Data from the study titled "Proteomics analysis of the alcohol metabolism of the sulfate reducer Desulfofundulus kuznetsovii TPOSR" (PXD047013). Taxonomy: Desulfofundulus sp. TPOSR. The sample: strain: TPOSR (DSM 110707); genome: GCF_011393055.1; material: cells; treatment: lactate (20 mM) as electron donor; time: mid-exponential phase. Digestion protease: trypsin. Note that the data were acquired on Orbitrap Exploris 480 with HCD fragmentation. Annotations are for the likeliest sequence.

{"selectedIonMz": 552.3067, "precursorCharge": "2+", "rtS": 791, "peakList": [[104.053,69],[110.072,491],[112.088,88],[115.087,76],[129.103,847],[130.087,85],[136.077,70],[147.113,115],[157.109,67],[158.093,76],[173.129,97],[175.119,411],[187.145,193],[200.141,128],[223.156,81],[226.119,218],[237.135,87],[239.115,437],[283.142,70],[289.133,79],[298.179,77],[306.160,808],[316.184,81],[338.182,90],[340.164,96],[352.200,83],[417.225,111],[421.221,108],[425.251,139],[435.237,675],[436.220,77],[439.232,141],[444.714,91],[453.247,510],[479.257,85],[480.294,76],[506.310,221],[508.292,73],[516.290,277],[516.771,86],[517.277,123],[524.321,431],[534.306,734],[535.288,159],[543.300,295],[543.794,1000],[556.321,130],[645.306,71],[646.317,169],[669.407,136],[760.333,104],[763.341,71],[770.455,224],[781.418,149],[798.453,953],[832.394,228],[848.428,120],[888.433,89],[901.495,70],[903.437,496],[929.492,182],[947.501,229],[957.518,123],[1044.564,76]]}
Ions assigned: 175.12 is y1; 306.16 is y2; 848.43 is y7; 947.50 is y8; 556.32 is b5; 669.41 is b6; 798.45 is b7; 929.49 is b8; 157.11 is y1-H2O; 158.09 is y1-NH3; 289.13 is y2-NH3; 781.42 is b7-NH3; 770.46 is a7; 901.50 is a8; 543.30 is p-H2O^2; 543.79 is p-NH3^2; 104.05 is imm. M; 112.09 is imm. R-NH3
Candidate: RVQTAIEMR (secure)
Calculated monoisotopic mass: 1102.5917 Da | Mass error: +6.5 ppm | Cleavages seen: 6 of 8 | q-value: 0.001 | Termini: one end was not made by the enzyme | Residues whose order the peaks leave open: Q3-A5